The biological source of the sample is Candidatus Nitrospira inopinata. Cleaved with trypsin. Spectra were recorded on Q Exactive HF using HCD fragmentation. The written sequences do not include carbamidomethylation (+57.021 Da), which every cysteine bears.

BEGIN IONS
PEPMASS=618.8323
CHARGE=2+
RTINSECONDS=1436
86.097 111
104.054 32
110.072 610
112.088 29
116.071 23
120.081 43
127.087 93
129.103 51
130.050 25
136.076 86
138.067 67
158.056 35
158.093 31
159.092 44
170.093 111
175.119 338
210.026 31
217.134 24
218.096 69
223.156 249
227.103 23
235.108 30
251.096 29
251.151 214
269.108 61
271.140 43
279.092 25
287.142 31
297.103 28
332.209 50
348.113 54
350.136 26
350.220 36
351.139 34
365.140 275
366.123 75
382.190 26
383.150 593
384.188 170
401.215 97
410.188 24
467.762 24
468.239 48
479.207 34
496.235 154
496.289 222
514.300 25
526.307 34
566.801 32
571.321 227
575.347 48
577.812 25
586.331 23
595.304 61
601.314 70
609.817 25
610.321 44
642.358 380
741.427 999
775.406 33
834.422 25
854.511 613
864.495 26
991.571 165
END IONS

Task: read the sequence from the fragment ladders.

The precursor has m/z 618.8323 and charge 2+, which gives a neutral mass of 1235.650 Da.

Beginning at water plus a proton (19.018), read the y ions from the C-terminus:
y1 175.119: +156.101 = R
y3 401.215: +226.096 = a gap (could be E + P, in either order)
y4 514.300: +113.085 = L/I
y5 571.321: +57.021 = G
y6 642.358: +71.037 = A
y7 741.427: +99.069 = V
y8 854.511: +113.084 = L/I
y9 991.571: +137.060 = H
Remaining mass between the last y ion and MH+: 245.09 = a gap (could be M + N, in either order)

b ions in order from the N-terminus, measured from a proton (1.007):
b? 383.150: +382.143 = a gap, left open
b? 496.235: +113.085 = L/I
b? 595.304: +99.069 = V

The steps fix <245.09>HLVAGL<226.096>R, where a mass stands for residues that they leave open. Read L as L or I.

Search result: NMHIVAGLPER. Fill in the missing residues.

245.09 = NM (calculated 245.083)
226.096 = PE (calculated 226.095)
Peptide mass: 1235.644 Da (calculated).

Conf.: very high, 99%
Peak annotations: 741.427 y7, 854.511 y8, 110.072 imm H, 383.150 b3, 642.358 y6, 175.119 y1, 365.140 b3-H2O, 223.156 HI-CO internal, 571.321 y5, 496.289 y9(2+), 251.151 HI internal, 384.188 y3-NH3, 991.571 y9, 496.235 b4, 86.097 imm L/I, 401.215 y3, 366.123 b3-NH3, 218.096 a2, 269.108 MH internal, 595.304 b5, 468.239 a4, 610.321 p-NH3(2+), 350.220 HIV internal, 479.207 b4-NH3, 104.054 imm M, 158.093 y1-NH3, 112.088 imm R-NH3, 382.190 MHI internal, 514.300 y4, 227.103 PE internal